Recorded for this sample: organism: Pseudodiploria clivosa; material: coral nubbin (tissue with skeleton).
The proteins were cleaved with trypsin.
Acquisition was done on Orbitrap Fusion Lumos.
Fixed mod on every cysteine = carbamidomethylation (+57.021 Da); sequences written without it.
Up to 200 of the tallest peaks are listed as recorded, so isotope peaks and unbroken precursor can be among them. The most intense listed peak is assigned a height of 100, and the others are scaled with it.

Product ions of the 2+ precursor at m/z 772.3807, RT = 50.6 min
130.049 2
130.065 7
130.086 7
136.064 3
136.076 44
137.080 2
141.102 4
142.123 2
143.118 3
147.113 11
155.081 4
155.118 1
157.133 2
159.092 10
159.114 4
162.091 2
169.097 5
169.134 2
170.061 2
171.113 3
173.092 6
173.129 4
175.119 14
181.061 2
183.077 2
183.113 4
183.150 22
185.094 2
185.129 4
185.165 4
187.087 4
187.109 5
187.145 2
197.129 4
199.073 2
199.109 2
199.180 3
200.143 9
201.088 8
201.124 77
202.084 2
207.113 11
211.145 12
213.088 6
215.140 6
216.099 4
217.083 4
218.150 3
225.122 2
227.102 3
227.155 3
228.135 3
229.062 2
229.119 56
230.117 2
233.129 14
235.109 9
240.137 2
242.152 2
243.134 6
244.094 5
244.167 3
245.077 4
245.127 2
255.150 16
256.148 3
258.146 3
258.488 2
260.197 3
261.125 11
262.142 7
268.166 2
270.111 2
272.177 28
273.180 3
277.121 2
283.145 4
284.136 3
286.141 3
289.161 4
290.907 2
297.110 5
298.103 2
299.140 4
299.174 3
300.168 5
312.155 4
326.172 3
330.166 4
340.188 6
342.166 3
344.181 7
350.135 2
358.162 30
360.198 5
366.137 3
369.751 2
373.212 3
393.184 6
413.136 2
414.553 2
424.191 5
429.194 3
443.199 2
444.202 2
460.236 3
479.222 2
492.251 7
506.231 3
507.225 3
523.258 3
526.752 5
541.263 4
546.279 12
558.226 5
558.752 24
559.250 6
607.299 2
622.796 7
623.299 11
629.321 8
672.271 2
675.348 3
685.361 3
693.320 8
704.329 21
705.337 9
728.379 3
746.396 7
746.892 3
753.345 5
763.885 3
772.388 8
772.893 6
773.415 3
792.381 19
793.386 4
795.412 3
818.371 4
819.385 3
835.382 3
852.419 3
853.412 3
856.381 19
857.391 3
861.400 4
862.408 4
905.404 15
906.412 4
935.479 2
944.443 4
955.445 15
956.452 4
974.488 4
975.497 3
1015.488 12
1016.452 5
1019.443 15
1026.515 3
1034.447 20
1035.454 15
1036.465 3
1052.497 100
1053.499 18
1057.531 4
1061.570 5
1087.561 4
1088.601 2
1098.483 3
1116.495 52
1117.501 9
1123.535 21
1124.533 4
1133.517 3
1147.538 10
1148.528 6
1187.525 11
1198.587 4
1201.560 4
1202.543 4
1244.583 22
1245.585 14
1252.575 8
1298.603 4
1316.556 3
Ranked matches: {"WLPLESNPDVMN(deam)K": "firm"}
Chemical formula: C69H106N16O22S | Theoretical neutral mass: 1542.7388 Da | Cleavages seen: 10 of 12 | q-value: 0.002 | Residues whose order the peaks leave open: W1-L2, P8-D9
What each peak is: b9 1052.497, a2 272.177, y11 1244.583, y6 704.329, y9 1034.447, b9+i 1053.499, y9+i 1035.454, y8 905.404, y11+i 1245.585, y11²⁺+i 623.299, y1 147.113, y10 1147.538, imm. W 159.092, y6+i 705.337, y1-NH3 130.086, y11²⁺ 622.796, y2 262.142, y4 492.251, internal PLE 340.188, y3 393.184, b2 300.168, internal PDVMN(deam) 558.226, y8+i 906.412, internal PDV 312.155, internal PLESN 541.263, y7 818.371, internal LES 330.166, y9+2i 1036.465, a2+i 273.180, internal PDVM 443.199